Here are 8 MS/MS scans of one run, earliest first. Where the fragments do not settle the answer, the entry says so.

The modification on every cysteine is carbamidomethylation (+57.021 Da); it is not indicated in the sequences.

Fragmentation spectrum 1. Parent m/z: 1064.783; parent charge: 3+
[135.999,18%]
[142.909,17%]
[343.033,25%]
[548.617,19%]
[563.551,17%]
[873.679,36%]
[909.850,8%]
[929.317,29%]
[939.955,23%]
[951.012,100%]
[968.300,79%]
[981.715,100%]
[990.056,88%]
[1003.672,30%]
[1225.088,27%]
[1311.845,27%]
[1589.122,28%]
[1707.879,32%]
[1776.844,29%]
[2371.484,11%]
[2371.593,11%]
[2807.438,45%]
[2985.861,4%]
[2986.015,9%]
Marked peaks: none
Peptide call: no confident match

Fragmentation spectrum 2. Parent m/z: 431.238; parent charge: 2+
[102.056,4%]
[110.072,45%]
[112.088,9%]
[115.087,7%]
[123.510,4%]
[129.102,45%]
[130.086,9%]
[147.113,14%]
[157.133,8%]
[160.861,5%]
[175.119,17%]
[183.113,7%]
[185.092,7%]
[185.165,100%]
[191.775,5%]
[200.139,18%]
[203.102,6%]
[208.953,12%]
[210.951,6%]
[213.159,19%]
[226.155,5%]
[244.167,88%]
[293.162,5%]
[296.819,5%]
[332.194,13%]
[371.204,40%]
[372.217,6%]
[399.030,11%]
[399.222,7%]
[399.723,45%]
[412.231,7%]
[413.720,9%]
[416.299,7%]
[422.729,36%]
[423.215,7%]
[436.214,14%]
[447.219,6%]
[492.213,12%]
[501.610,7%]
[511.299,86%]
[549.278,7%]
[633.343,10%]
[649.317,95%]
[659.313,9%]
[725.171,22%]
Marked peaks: a2 185.17; y6 649.32; y1-H2O 129.10; prec-NH3^2+ 422.73; b2 213.16; y2-H2O 200.14; y1 147.11; y3 332.19; y1-NH3 130.09; y4 447.22
Peptide call: VITTDNAK - 75%

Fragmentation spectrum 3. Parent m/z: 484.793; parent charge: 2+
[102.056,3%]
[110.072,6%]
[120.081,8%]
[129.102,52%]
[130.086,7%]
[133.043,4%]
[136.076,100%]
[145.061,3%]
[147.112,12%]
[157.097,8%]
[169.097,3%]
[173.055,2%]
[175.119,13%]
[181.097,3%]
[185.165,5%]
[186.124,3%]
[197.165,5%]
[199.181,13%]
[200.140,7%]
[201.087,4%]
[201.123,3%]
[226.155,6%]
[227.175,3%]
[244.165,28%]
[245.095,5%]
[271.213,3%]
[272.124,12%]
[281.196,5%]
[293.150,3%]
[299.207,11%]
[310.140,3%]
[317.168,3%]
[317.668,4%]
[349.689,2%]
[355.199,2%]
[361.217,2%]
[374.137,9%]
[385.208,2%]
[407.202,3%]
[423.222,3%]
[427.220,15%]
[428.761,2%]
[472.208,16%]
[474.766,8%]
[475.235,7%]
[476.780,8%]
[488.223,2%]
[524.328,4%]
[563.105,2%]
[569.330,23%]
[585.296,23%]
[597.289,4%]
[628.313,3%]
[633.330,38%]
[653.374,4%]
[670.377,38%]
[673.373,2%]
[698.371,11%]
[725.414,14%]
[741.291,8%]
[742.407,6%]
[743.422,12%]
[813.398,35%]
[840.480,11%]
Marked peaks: y1-H2O 129.10; y6 670.38; y2 244.17; int. PSIE 427.22; b7 725.41; y1 147.11; y8 840.48; b3 299.21; y1-NH3 130.09; y2-H2O 226.16; b3-H2O 281.20; b2-NH3 169.10; a3 271.21; b2 186.12; immonium E 102.06; y3-H2O 355.20
Peptide call: KGIPSIEPK - 75%
Probable co-eluting peptide: GVDLICHR/2 at m/z 485.25, with b2 157.10; y1 175.12; b3 272.12; b4 385.21; y3 472.21; y4 585.30; y5 698.37; y6 813.40

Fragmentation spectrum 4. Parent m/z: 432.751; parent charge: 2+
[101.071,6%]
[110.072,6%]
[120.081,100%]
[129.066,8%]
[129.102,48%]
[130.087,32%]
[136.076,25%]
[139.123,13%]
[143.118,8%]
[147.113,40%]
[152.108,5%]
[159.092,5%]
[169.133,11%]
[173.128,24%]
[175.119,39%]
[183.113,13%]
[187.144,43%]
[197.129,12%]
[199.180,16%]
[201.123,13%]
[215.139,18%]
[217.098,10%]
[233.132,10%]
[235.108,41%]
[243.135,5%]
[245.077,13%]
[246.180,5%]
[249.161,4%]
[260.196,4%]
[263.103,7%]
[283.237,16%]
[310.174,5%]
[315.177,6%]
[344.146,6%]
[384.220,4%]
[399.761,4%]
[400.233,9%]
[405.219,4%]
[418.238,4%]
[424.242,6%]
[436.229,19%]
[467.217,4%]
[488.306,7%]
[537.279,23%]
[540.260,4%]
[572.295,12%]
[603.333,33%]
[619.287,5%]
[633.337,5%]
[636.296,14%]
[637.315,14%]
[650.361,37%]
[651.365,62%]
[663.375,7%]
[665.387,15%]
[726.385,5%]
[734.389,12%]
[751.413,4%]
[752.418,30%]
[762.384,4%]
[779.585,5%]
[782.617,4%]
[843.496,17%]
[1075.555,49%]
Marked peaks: immonium F 120.08; a2 187.14; y1 175.12; y5 650.36; y4 537.28; y3 436.23; b2 215.14; y6-NH3 734.39; b2-H2O 197.13; prec-NH3^2+ 424.24; y5-NH3 633.34; y6 751.41
Peptide call: LTLTFNR - 90%
Formula: C39H65N11O11
Explained intensity: 31%
Bonds covered: 5 of 6
From protein: ATP synthase subunit gamma, mitochondrial (ATPsyngamma, O01666)
Location: 270-276

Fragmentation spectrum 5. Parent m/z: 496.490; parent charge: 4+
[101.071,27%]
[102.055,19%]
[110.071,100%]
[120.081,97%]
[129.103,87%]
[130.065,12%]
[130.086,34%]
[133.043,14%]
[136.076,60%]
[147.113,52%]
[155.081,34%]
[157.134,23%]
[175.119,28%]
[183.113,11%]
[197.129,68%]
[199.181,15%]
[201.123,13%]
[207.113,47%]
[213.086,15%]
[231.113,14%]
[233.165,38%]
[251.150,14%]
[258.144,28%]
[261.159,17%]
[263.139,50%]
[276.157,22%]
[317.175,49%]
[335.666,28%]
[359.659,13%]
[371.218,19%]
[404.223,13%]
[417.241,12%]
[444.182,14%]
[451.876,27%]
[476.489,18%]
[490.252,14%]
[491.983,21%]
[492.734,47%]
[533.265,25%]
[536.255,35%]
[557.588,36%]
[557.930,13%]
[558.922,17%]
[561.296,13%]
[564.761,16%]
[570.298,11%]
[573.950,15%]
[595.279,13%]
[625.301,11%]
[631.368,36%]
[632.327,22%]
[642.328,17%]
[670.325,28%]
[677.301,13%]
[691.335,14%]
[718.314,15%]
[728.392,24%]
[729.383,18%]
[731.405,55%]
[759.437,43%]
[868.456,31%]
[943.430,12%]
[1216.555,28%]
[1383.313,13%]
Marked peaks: immonium H 110.07; y13^3+ 557.59; y5^2+ 335.67; y1 175.12; y9 1216.56; y5 670.33; a1 101.07; y10^3+ 451.88; y4 533.27; prec-H2O^4+ 491.98; immonium E 102.06; immonium C(cam) 133.04; y3 404.22; y14^3+ 595.28; y7 943.43
Peptide call: QALGM[Oxidation]LHCLCLHEQTR - 90%
Formula: C81H135N27O25S3
Explained intensity: 23%
Bonds covered: 9 of 15
From protein: RING-type E3 ubiquitin transferase (Kpc1, Q9VFC4)
Location: 405-420

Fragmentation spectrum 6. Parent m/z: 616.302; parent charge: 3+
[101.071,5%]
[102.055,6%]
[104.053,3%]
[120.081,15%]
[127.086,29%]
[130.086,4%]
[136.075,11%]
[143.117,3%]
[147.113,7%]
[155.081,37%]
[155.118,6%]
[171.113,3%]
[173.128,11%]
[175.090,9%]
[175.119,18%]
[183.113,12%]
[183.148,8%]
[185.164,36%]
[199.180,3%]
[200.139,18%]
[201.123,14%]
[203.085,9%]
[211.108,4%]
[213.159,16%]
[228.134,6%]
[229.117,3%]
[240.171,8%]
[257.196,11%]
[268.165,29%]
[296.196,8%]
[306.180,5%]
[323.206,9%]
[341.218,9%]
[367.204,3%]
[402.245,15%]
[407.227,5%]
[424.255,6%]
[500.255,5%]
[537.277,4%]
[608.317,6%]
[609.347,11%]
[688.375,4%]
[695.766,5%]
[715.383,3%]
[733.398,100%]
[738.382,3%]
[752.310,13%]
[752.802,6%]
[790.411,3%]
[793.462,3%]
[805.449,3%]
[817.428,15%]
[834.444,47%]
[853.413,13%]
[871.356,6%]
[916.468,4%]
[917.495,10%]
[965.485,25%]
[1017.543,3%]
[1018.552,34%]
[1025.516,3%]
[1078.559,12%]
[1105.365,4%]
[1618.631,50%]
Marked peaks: y1 175.12; y7 853.41; y5 609.35; immonium Y 136.08; a2 175.09; b2 203.09; immonium E 102.06; y6 738.38; immonium M 104.05
Peptide call: AMLISDSYIDEPSIHR - 50%
Probable co-eluting peptide: GPLMTPVGTGFR/2 at m/z 616.83, with b2 155.08; b3 268.17; b5 500.26; y5 537.28; y7 733.40; y8 834.44; y9 965.49

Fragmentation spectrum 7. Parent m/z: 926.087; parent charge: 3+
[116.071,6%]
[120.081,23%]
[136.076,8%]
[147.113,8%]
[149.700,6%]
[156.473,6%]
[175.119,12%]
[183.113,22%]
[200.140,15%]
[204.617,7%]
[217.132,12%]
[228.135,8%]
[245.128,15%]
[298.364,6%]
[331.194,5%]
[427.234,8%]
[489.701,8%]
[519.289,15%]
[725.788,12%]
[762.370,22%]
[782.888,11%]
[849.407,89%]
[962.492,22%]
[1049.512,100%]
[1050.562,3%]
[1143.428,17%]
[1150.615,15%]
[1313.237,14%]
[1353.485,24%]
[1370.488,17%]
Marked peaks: y10 1049.51; y8 849.41; immonium F 120.08; y7 762.37; y9 962.49; int. PF 245.13; a2 200.14; y5 519.29; b13-NH3^2+ 725.79; y1 175.12; int. PF-CO 217.13; b2 228.14
Peptide call: QVSDDDHETDIDPFLSLSQDGSVTR - 90%
Formula: C115H178N32O48
Explained intensity: 64%
Bonds covered: 7 of 24
From protein: Dynein axonemal intermediate chain 4 (Dic61B, Q8IGZ6)
Location: 518-542

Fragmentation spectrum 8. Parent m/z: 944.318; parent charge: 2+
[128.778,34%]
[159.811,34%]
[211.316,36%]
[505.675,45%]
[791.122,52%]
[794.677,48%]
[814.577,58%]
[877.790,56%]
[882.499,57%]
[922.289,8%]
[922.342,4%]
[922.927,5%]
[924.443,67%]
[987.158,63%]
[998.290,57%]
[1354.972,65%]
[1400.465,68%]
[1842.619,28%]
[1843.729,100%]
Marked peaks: none
Peptide call: unknown

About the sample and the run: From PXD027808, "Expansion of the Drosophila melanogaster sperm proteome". Origin (species): Drosophila melanogaster. Proteins were cut into peptides with trypsin. The spectra were recorded on Q Exactive.